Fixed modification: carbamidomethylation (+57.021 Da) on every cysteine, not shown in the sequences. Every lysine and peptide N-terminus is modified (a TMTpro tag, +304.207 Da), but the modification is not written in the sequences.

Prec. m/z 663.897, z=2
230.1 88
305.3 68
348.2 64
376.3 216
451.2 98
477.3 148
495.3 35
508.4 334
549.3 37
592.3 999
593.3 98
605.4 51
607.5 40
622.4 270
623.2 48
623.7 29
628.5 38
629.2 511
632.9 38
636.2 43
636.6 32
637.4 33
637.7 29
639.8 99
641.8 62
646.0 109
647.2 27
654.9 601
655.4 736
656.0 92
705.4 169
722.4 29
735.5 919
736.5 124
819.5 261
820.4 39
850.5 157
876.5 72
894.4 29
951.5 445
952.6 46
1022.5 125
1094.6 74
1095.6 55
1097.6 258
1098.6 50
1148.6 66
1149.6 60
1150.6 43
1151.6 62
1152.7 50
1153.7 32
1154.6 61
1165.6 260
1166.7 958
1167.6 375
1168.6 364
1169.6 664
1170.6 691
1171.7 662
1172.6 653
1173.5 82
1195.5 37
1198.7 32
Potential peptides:
#1 ATDLNGK - confident, 99%
Modifications: only the fixed ones | Formula: C45[13C]14H101N11[15N]4O18 | Calculated mass: 1325.7800 Da | Explained intensity: 40% | Backbone bonds with an ion: 6 of 6 | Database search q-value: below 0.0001 | Source protein: Glutamate-binding protein of ABC transporter system (KY5_5909c, A0A291QHD0) | Location: 140-146 | Species: Streptomyces formicae | Precursor neutral mass: 1325.779 Da | Order not shown by the fragments: none
Interpreted peaks: 451.2 is y1; 508.4 is y2; 622.4 is y3; 735.5 is y4; 850.5 is y5; 951.5 is y6; 376.3 is b1; 477.3 is b2; 592.3 is b3; 705.4 is b4; 819.5 is b5; 876.5 is b6; 605.4 is y3-NH3; 655.4 is p-H2O++; 593.3 is b3 M+1; 623.2 is y3 M+1; 736.5 is y4 M+1; 820.4 is b5 M+1; 952.6 is y6 M+1

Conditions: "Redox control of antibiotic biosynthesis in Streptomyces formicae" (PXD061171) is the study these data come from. Sample origin: Streptomyces formicae. Conditions of this sample: material: whole-cell biomass; medium: SFM agar; time: 5 days growth. Proteolysis was carried out with trypsin. The peptide ions were fragmented by CID; the mass spectrometer was Orbitrap Eclipse. MS2 resolution: low (0.5 m/z tolerance).